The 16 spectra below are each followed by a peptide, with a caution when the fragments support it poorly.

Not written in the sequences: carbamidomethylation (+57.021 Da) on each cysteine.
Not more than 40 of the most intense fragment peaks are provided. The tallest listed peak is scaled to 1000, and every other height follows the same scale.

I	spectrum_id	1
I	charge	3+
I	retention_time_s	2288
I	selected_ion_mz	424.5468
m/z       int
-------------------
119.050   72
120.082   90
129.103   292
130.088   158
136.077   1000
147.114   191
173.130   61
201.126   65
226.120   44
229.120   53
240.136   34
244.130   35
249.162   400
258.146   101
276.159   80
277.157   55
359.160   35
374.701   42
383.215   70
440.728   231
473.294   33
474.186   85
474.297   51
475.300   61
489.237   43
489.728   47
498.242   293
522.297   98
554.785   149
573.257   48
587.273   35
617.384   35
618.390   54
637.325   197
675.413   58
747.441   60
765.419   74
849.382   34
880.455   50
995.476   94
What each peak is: 147.11 [y1], 276.16 [y2], 522.30 [y4], 637.33 [y5], 765.42 [y6], 383.22 [y6^2], 880.46 [y7], 440.73 [y7^2], 995.48 [y8], 498.24 [y8^2], 554.79 [y9^2], 277.16 [b2], 129.10 [y1-18], 130.09 [y1-17], 258.15 [y2-18], 374.70 [y6-17^2], 489.24 [y8-18^2], 249.16 [a2], 201.13 [int ID-28], 229.12 [int ID], 244.13 [int DK], 359.16 [int DDK], 474.19 [int DDKD], 120.08 [immonium F], 136.08 [immonium Y]
Peptide call: YIDDKDVFQ[+0.9840]K, probability 0.99
Bond coverage: 8 of 9; Source protein: Cullin-2 (CUL2, Q13617); Location: 424-433; Neutral mass: 1270.619 Da

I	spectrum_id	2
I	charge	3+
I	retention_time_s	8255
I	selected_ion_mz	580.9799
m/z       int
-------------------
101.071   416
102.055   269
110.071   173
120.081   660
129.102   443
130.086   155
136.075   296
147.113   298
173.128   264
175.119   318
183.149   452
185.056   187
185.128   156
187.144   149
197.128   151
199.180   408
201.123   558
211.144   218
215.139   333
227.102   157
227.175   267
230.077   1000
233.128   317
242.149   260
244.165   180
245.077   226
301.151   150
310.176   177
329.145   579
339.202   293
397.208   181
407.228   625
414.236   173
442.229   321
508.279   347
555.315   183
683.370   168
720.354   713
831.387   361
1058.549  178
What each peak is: 147.11 [y1], 310.18 [y2], 407.23 [y3], 508.28 [y4], 720.35 [y6], 1058.55 [y9], 230.08 [b2], 329.15 [b3], 442.23 [b4], 555.32 [b5], 683.37 [b6], 129.10 [y1-18], 130.09 [y1-17], 831.39 [y7-17], 301.15 [a3], 414.24 [a4], 183.15 [int PL-28], 199.18 [int IL-28], 211.14 [int PL], 227.18 [int IL], 242.15 [int LQ], 339.20 [int LQP], 101.07 [immonium Q], 136.08 [immonium Y]
Peptide call: N[+0.9840]NVILQPLQPDTPYK, probability 0.60; else NN[+0.9840]VILQPLQPDTPYK, probability 0.40
Source protein: Collagen alpha-1(XII) chain (COL12A1, Q99715); Location: 2078-2092; Neutral mass: 1739.918 Da

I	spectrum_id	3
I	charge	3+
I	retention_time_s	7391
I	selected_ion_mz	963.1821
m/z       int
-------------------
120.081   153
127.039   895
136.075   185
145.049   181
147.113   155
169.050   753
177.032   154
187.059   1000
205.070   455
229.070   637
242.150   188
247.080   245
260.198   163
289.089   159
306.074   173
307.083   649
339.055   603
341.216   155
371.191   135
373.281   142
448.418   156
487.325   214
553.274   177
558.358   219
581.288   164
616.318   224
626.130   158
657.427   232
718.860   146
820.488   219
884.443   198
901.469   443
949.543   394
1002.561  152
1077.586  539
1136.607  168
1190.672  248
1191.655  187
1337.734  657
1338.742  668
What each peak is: 147.11 [y1], 260.20 [y2], 373.28 [y3], 487.33 [y4], 558.36 [y5], 657.43 [y6], 820.49 [y7], 949.54 [y8], 1077.59 [y9], 1190.67 [y10], 1337.73 [y11], 884.44 [b9], 371.19 [b4-18], 341.22 [int NLL], 553.27 [int PVNNQ], 120.08 [immonium F], 136.08 [immonium Y], 1338.74 [y11 isotope]
Peptide call: ISTSLNPGNPVNNQIFLQEYVANLLK as its M+1 isotope, probability 0.85
Bond coverage: 12 of 25; Source protein: Exportin-1 (XPO1, O14980); Location: 958-983; Neutral mass: 2886.524 Da (M+1 peak)

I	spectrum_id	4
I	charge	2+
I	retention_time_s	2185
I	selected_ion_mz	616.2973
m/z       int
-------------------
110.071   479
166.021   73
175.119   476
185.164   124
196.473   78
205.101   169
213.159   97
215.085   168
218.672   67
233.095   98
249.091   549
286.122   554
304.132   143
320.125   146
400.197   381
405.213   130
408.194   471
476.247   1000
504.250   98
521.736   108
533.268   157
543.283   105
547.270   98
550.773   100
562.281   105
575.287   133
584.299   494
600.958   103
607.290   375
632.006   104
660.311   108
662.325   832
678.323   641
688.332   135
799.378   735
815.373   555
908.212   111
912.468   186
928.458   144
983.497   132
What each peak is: 175.12 [y1], 405.21 [y3], 476.25 [y4], 662.33 [y5], 799.38 [y6], 400.20 [y6^2], 912.47 [y7], 983.50 [y8], 249.09 [b2], 320.13 [b3], 584.30 [prec-64^2], 607.29 [prec-18^2], 110.07 [immonium H]
Peptide call: M[+15.9949]TALHWATER, probability 0.98
Bond coverage: 7 of 9; Source protein: GA-binding protein subunit beta-2 (GABPB2, Q8TAK5); Location: 105-114; Neutral mass: 1230.580 Da

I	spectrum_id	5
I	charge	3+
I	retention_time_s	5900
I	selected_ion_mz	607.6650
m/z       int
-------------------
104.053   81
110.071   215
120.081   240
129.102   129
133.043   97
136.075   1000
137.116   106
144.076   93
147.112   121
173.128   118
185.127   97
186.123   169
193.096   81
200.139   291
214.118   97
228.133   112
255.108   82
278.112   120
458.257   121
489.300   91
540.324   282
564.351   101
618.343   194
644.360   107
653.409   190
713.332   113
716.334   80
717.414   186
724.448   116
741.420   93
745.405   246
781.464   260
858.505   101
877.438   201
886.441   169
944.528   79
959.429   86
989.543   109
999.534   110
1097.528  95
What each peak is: 147.11 [y1], 489.30 [y5], 618.34 [y6], 717.41 [y7], 877.44 [y8], 1097.53 [y10], 540.32 [b5], 653.41 [b6], 724.45 [b7], 781.46 [b8], 944.53 [b9], 129.10 [y1-18], 200.14 [y2-18], 185.13 [int IA], 133.04 [immonium C(cam)], 136.08 [immonium Y]
Peptide call: RNGVIIAGYCVEGTLAK, probability 0.90
Bond coverage: 9 of 16; Source protein: Cleavage and polyadenylation specificity factor subunit 3 (CPSF3, Q9UKF6); Location: 349-365; Neutral mass: 1819.973 Da

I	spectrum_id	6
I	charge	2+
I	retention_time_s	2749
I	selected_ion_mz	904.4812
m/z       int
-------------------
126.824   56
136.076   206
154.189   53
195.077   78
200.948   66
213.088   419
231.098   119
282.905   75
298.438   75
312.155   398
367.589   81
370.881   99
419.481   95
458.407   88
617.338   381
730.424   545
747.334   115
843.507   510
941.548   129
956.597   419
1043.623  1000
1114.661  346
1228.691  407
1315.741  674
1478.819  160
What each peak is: 617.34 [y5], 730.42 [y6], 843.51 [y7], 956.60 [y8], 1043.62 [y9], 1114.66 [y10], 1315.74 [y12], 231.10 [b2], 213.09 [b2-18], 312.16 [b3-18], 747.33 [b7-18], 136.08 [immonium Y]
Peptide call: ETVYSNASLLIQNVTR, probability 0.99
Bond coverage: 8 of 15; Neutral mass: 1806.948 Da

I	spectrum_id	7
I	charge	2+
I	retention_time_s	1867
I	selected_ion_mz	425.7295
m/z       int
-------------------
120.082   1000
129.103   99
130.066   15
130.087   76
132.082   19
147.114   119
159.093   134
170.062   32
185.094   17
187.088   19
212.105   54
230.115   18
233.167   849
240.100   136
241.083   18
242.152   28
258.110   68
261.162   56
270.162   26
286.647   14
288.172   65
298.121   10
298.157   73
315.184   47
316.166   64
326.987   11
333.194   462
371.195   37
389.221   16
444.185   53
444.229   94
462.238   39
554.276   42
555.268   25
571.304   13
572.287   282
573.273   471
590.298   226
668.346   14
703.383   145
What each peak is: 147.11 [y1], 333.19 [y2], 462.24 [y3], 590.30 [y4], 703.38 [y5], 261.16 [b2], 389.22 [b3], 129.10 [y1-18], 130.09 [y1-17], 315.18 [y2-18], 316.17 [y2-17], 444.23 [y3-18], 572.29 [y4-18], 573.27 [y4-17], 233.17 [a2], 230.12 [int QQ[+0.9840]-28], 242.15 [int IQ], 258.11 [int QQ[+0.9840]], 371.20 [int IQQ[+0.9840]], 120.08 [immonium F], 159.09 [immonium W]
Peptide call: FIQQ[+0.9840]WK, probability 0.99
Bond coverage: 5 of 5; Source protein: Peflin (PEF1, Q9UBV8); Location: 182-187; Neutral mass: 849.444 Da

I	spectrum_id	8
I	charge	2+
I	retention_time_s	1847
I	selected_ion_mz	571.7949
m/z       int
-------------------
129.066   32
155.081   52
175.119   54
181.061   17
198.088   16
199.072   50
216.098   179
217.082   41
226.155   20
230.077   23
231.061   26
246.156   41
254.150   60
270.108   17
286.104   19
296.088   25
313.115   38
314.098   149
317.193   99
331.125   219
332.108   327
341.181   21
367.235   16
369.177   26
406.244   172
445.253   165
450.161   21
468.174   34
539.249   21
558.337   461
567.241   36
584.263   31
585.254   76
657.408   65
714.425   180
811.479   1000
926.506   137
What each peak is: 175.12 [y1], 246.16 [y2], 317.19 [y3], 445.25 [y4], 558.34 [y5], 657.41 [y6], 714.43 [y7], 811.48 [y8], 406.24 [y8^2], 926.51 [y9], 217.08 [b2], 332.11 [b3], 585.25 [b6], 199.07 [b2-18], 314.10 [b3-18], 468.17 [b5-18], 567.24 [b6-18], 155.08 [int PG], 231.06 [int N[+0.9840]D], 254.15 [int PGV], 270.11 [int DPG], 367.24 [int PGVL], 369.18 [int DPGV]
Peptide call: TN[+0.9840]DPGVLQAAR, probability 0.98
Bond coverage: 9 of 10; Source protein: Cystatin-F (CST7, O76096); Location: 44-54; Neutral mass: 1141.575 Da

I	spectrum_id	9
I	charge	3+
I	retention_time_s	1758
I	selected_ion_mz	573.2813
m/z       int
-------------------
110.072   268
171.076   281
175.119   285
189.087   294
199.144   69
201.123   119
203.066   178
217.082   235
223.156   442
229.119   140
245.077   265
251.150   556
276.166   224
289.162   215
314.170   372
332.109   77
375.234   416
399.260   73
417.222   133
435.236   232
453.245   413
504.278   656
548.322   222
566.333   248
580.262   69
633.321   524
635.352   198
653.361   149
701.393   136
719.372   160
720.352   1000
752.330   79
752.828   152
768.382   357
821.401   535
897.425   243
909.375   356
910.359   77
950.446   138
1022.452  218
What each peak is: 175.12 [y1], 276.17 [y2], 375.23 [y3], 504.28 [y4], 633.32 [y5], 720.35 [y6], 821.40 [y7], 950.45 [y8], 251.15 [b2], 453.25 [b4], 566.33 [b5], 653.36 [b6], 768.38 [b7], 897.43 [b8], 435.24 [b4-18], 548.32 [b5-18], 635.35 [b6-18], 223.16 [a2], 171.08 [int TS-18], 189.09 [int TS], 201.12 [int IS], 203.07 [int SD], 217.08 [int SE], 229.12 [int Q[+0.9840]V], 245.08 [int DE], 332.11 [int SDE], 110.07 [immonium H]
Peptide call: HITTISDETSEQ[+0.9840]VTR, probability 0.99
Bond coverage: 12 of 14; Source protein: GA-binding protein alpha chain (GABPA, Q06546); Location: 151-165; Neutral mass: 1716.822 Da

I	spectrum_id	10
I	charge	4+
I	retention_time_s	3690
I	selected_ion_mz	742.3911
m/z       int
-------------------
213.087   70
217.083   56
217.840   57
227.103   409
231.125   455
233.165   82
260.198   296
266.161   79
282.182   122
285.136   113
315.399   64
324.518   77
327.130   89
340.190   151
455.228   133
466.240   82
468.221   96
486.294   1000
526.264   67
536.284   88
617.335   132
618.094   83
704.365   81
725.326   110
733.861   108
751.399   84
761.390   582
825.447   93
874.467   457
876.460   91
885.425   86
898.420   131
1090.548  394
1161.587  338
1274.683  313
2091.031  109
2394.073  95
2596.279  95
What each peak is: 260.20 [y2], 486.29 [y4], 617.34 [y5], 704.37 [y6], 761.39 [y7], 874.47 [y8], 1090.55 [y10], 1161.59 [y11], 266.16 [b2], 898.42 [b8], 213.09 [int PD], 217.08 [int SE], 227.10 [int PE], 285.14 [int HF], 327.13 [int PDN], 340.19 [int PEL], 455.23 [int PDNK]
Peptide call: KHFEANNGKLPDNKVIASELGSMPELK, probability 0.90
Bond coverage: 10 of 26; Source protein: Leucine--tRNA ligase, cytoplasmic (LARS1, Q9P2J5); Location: 957-983; Neutral mass: 2965.535 Da

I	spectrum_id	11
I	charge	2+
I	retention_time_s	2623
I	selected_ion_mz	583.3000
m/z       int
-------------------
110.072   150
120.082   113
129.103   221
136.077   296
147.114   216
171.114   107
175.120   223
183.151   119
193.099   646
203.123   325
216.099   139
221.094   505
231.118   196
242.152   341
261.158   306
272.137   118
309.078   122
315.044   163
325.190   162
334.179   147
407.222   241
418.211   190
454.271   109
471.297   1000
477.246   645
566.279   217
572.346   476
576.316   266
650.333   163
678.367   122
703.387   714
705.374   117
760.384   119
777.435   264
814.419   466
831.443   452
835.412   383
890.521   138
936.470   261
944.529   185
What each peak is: 147.11 [y1], 261.16 [y2], 471.30 [y4], 572.35 [y5], 703.39 [y6], 831.44 [y7], 944.53 [y8], 221.09 [b2], 334.18 [b3], 129.10 [y1-18], 454.27 [y4-17], 814.42 [y7-17], 407.22 [y7-18^2], 193.10 [a2], 242.15 [int IQ], 325.19 [int PLN], 136.08 [immonium Y]
Peptide call: GYIQMTPLNK as its M+1 isotope, probability 0.90
Bond coverage: 7 of 9; Source protein: Multidrug resistance-associated protein 1 (ABCC1, P33527); Location: 63-72; Neutral mass: 1164.585 Da (M+1 peak)

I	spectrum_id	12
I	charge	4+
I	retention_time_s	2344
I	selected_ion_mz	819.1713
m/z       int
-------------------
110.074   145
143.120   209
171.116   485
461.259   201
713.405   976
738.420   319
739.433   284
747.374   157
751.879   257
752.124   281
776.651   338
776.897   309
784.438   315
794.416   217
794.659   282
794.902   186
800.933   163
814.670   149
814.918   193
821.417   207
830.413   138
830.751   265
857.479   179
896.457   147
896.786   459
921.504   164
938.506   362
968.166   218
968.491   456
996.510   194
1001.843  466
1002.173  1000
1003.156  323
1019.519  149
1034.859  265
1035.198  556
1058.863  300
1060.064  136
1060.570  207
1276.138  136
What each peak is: 713.41 [y6], 784.44 [y7], 921.50 [y8], 461.26 [y8^2], 1276.14 [y22^2], 896.79 [y23^3], 968.49 [y26^3], 1002.17 [y27^3], 751.88 [y27^4], 1035.20 [y28^3], 776.65 [y28^4], 1058.86 [y29^3], 171.12 [b2], 747.37 [b21^3], 830.75 [b23^3], 143.12 [a2], 814.67 [prec-18^4], 814.92 [prec-17^4], 110.07 [immonium H], 752.12 [y27^4 isotope], 776.90 [y28^4 isotope]
Peptide call: VAVTGGTHGNEM[+15.9949]SGVYLARHWLHAPAELQR, probability 0.70; else VAVTGGTHGNEMSGVYLARHW[+15.9949]LHAPAELQR, probability 0.15
Source protein: N-acyl-aromatic-L-amino acid amidohydrolase (carboxylate-forming) (ACY3, Q96HD9); Location: 14-43; Neutral mass: 3272.656 Da

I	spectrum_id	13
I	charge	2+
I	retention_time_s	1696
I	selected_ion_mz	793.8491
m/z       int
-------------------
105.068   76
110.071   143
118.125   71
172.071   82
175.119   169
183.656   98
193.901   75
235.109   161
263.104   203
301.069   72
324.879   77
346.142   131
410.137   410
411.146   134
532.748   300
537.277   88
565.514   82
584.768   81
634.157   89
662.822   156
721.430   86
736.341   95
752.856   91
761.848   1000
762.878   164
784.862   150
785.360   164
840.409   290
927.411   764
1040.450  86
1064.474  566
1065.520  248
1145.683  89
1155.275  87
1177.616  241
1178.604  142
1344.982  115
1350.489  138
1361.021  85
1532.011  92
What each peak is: 175.12 [y1], 537.28 [y4], 927.41 [y8], 1064.47 [y9], 532.75 [y9^2], 736.34 [y12^2], 263.10 [b2], 410.14 [b3], 346.14 [b3-64], 235.11 [a2], 761.85 [prec-64^2], 110.07 [immonium H]
Peptide call: DFM[+15.9949]LHSSSEYAQR, probability 0.99
Bond coverage: 7 of 12; Source protein: Immunoglobulin superfamily member 3 (IGSF3, O75054); Location: 201-213; Neutral mass: 1585.684 Da

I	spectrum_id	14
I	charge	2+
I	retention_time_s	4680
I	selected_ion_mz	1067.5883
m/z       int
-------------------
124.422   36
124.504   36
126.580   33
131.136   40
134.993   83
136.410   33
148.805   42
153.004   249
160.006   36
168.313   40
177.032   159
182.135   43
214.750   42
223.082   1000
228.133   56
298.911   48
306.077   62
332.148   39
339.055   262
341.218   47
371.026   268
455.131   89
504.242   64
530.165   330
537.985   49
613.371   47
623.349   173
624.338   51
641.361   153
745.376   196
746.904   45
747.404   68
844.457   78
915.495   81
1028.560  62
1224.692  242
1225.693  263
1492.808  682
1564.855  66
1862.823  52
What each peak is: 504.24 [y4], 745.38 [y6], 844.46 [y7], 915.50 [y8], 1028.56 [y9], 1224.69 [y11], 1492.81 [y14], 746.90 [y14^2], 228.13 [b3], 341.22 [b4], 641.36 [b7], 623.35 [b7-18], 624.34 [b7-17], 747.40 [y14^2 isotope], 1225.69 [y11 isotope]
Peptide call: LGGLTQAPGNPVLAVQINQDK as its M+1 isotope, probability 0.90
Bond coverage: 9 of 20; Source protein: Splicing factor U2AF 65 kDa subunit (U2AF2, P26368); Location: 175-195; Neutral mass: 2133.162 Da (M+1 peak)

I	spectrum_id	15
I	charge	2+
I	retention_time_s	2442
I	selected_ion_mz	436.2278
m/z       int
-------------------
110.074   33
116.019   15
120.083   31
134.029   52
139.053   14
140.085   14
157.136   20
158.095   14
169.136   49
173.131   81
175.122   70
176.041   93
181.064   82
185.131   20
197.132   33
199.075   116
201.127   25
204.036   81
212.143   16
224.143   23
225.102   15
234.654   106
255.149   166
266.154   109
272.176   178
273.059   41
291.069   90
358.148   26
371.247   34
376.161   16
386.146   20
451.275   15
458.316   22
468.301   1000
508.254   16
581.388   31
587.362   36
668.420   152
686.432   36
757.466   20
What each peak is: 175.12 [y1], 272.18 [y2], 371.25 [y3], 468.30 [y4], 234.65 [y4^2], 581.39 [y5], 668.42 [y6], 158.10 [y1-17], 255.15 [y2-17], 451.28 [y4-17], 169.14 [int PV-28], 173.13 [int SL-28], 197.13 [int PV], 201.13 [int SL]
Peptide call: [+43.0058]-CSLPVPR, probability 0.99
Bond coverage: 6 of 6; Source protein: N-acyl-aromatic-L-amino acid amidohydrolase (carboxylate-forming) (ACY3, Q96HD9); Location: 2-8; Neutral mass: 870.441 Da

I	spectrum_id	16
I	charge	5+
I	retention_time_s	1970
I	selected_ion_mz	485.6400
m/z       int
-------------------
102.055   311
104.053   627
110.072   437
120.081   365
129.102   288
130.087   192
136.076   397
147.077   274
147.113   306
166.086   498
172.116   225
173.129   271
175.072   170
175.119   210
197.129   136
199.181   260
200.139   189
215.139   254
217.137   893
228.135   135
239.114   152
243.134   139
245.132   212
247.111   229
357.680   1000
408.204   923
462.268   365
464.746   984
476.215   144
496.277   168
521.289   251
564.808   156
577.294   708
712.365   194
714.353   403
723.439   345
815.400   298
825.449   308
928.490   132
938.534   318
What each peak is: 175.12 [y1], 462.27 [y4], 577.29 [y5], 714.35 [y6], 357.68 [y6^2], 815.40 [y7], 408.20 [y7^2], 928.49 [y8], 464.75 [y8^2], 521.29 [y9^2], 564.81 [y10^2], 147.08 [int SS-28], 175.07 [int SS], 197.13 [int LT-18], 215.14 [int LT], 239.11 [int TH], 243.13 [int LE], 102.06 [immonium E], 104.05 [immonium M], 110.07 [immonium H], 136.08 [immonium Y]
Peptide call: [+42.0106]-MLEEIM[+15.9949]KYEASILTHDSSIR, probability 0.55; else [+42.0106]-M[+15.9949]LEEIMKYEASILTHDSSIR, probability 0.35
Source protein: Fibrinogen gamma chain (FGG, P02679); Location: 115-134; Neutral mass: 2423.164 Da

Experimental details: Sample origin: Homo sapiens. The peptides come from proteins digested with trypsin. Fragmented using HCD.